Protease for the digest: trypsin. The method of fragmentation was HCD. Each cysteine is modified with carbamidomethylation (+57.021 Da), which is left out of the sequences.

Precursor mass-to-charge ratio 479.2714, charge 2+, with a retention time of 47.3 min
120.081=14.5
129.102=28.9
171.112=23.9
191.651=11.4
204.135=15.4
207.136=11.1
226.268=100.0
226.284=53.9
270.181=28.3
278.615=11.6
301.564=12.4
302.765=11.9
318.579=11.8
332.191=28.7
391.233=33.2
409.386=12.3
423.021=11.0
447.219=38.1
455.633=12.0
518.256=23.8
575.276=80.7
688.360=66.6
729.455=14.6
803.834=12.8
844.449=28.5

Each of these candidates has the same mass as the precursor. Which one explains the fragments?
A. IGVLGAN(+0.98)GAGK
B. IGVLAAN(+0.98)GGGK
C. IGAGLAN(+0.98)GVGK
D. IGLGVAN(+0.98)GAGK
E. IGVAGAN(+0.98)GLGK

Chosen: A (IGVLGAN(+0.98)GAGK).

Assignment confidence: secure, 98%
Fragment ions: y1-18 = 129.102 | b2 = 171.112 | y2 = 204.135 | b3 = 270.181 | y4 = 332.191 | y5 = 447.219 | y6 = 518.256 | y7 = 575.276 | y8 = 688.360 | y10 = 844.449